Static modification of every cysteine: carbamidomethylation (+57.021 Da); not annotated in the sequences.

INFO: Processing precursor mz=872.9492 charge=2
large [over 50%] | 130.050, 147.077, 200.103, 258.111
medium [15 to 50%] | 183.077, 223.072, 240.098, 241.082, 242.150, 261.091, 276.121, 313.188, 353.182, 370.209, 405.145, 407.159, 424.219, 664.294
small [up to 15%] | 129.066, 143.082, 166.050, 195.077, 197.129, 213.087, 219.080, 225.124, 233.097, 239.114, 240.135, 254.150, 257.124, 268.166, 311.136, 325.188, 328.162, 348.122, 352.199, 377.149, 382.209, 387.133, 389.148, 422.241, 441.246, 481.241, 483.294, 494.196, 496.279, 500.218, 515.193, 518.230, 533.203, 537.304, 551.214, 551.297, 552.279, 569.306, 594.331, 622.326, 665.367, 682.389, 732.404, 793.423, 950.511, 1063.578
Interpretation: AQLQQIQASLLGSMEQ
Probability: 99%
PTMs: none
Elemental formula: C73H125N21O26S
Error: +0.8 ppm
Explained intensity: 69%
Protein: Hexokinase-3 (HK3, P52790)
Protein's organism: Homo sapiens
Residues the ladder does not order: A1-Q2, Q7-L10
Peak annotations:
y2-H2O 258.111
y1 147.077
b2 200.103
y1-NH3 130.050
b3 313.188
int ME 261.091
y2 276.121
int GSME 405.145
int QLQ 370.209
int QL 242.150
b4-NH3 424.219
b2-NH3 183.077
y6 664.294
y3 407.159
b4 441.246
b6 682.389
b5-NH3 552.279
b5 569.306
y5 551.214
y1-H2O 129.066
int QQ 257.124
b9-H2O 950.511
int ME-CO 233.097
int SM 219.080
b6-NH3 665.367
y3-H2O 389.148
b10-H2O 1063.578
b5-H2O 551.297
int LQQI 483.294
int SME 348.122
y5-H2O 533.203
y4 494.196
b7-NH3 793.423

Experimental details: Organism of origin: Homo sapiens. MS/MS fragmentation: HCD.